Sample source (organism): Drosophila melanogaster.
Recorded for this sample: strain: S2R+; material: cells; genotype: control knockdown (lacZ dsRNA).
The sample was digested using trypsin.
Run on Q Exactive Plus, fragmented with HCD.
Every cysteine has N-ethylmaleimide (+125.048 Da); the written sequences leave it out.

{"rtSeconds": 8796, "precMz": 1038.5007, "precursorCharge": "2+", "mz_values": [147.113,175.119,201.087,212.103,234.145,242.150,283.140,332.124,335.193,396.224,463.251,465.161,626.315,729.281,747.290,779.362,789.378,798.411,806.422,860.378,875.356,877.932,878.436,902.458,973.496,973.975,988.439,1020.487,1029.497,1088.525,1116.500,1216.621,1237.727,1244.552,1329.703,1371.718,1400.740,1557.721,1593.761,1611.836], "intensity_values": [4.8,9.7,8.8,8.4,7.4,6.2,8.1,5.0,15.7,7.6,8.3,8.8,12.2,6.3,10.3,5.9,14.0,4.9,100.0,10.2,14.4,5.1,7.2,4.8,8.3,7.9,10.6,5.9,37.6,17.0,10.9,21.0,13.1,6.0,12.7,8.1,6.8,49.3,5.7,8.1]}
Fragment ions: [(147.113, "y1"), (212.103, "int. PN"), (234.145, "y2"), (283.140, "int. PNA"), (332.124, "b3-H2O"), (335.193, "y3"), (396.224, "int. PNAI"), (463.251, "y4"), (465.161, "b4"), (626.315, "y5"), (729.281, "b7-H2O"), (747.290, "b7"), (789.378, "y6"), (806.422, "y14 2+"), (860.378, "b8"), (902.458, "y7"), (973.496, "y8"), (973.975, "y17 2+"), (1029.497, "prec-H2O 2+"), (1088.525, "y9"), (1216.621, "y10"), (1329.703, "y11"), (1400.740, "y12"), (1611.836, "y14")]
Ranking:
#1 EGYDPNAIKDALYYQTSK: very strong, 99%
Elemental formula: C93H138N22O32; Calculated monoisotopic mass: 2074.9848 Da; Precursor mass error: +1.0 ppm; Intensity explained: 67%; Cleavages seen: 14 of 17; From protein: long-chain-fatty-acid--CoA ligase (Fatp1, E1JHE4); Residues: 708-725; Organism: Drosophila melanogaster; Precursor neutral mass: 2074.987 Da